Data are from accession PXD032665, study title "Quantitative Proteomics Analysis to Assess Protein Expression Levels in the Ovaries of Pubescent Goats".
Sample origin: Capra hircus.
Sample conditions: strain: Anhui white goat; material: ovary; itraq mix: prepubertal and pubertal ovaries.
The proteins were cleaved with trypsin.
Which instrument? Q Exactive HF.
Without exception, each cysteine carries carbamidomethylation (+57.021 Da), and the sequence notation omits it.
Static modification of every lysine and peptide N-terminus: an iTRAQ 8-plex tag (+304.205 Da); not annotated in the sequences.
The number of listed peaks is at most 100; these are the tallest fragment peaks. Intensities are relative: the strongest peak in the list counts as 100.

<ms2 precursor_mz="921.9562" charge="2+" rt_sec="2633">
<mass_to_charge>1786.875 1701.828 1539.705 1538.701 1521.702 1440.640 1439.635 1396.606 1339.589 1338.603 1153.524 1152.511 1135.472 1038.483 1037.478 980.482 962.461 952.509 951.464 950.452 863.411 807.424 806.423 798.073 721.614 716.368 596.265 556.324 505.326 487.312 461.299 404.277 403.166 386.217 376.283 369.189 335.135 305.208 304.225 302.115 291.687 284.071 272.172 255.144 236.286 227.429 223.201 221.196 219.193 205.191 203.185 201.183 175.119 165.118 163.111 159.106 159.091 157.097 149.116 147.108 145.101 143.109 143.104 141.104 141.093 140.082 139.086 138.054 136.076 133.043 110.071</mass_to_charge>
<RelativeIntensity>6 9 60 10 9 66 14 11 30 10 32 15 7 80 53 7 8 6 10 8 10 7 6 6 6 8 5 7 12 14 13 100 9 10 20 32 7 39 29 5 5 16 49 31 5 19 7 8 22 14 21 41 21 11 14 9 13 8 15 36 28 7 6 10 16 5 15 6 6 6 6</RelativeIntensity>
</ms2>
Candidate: VTWDSSFCAVNPR, near certain, 99%
Molecular formula: C74[13C]7H123N22[15N]O24S | Precursor mass error: -3.2 ppm | Share of listed intensity explained: 35% | Bond coverage: 10 of 12 | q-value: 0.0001 | Organism: Capra hircus | Stretches of unproven order: F7-C8, A9-V10
Annotated peaks:
b1: 404.277
y9: 1037.478
y2: 272.172
y3-NH3: 369.189
y2-NH3: 255.144
y1: 175.119
a1: 376.283
y10: 1152.511
y12: 1439.635
b2-H2O: 487.312
immonium W: 159.091
b2: 505.326
y11: 1338.603
y7: 863.411
y3: 386.217
y8: 950.452
y5: 556.324
b6: 980.482
y10-NH3: 1135.472
immonium C(cam): 133.043
b4: 806.423
a6: 952.509